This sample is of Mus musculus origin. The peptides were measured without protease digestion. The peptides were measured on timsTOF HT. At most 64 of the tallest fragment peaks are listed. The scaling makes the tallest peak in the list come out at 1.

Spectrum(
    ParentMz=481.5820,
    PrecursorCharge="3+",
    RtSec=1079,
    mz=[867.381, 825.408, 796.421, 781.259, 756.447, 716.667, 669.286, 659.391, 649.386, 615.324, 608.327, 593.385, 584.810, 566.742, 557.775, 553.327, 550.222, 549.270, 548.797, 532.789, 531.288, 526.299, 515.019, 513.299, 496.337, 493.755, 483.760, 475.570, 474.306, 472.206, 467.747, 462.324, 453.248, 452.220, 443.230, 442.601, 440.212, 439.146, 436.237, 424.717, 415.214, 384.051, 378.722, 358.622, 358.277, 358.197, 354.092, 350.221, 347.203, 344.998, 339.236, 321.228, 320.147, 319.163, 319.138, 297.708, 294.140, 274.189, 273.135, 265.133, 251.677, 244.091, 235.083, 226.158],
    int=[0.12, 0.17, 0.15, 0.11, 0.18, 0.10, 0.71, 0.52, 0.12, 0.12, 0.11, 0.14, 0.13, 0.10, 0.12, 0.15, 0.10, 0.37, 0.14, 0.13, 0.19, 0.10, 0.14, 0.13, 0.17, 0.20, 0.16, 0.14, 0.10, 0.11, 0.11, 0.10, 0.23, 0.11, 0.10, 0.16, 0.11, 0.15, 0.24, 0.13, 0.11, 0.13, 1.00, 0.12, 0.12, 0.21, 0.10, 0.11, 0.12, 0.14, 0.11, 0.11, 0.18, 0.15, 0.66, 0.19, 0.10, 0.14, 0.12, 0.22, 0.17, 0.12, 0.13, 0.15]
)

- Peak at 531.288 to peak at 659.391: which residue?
  Here the gap is 128.103, a match for lysine (K) with its residue mass of 128.095.

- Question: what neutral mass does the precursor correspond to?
  Using (m/z − 1.00728) × 3, the mass is 1441.724 Da.

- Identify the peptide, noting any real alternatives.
  QSLQDDPKLVHY
Posterior probability: 99%

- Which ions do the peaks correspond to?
  y6++ = 378.722, b6-H2O = 669.286, y2 = 319.138, y5 = 659.391, y9-NH3++ = 549.270, y7++ = 436.237, y8++ = 493.755, y4 = 531.288, y6 = 756.447, precursor-H2O+++ = 475.570, y9++ = 557.775, PKL internal = 339.236, LQDD internal = 472.206, b4-NH3 = 440.212

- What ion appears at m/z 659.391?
  It is y5 at m/z 659.391: the last 5 residues (KLVHY), charge 1+.

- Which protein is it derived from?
  Nebulin (Neb, A0A571BF58), residues 1098 to 1109.

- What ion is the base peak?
  m/z 378.722 = y6++; the last 6 residues (PKLVHY), charge 2+.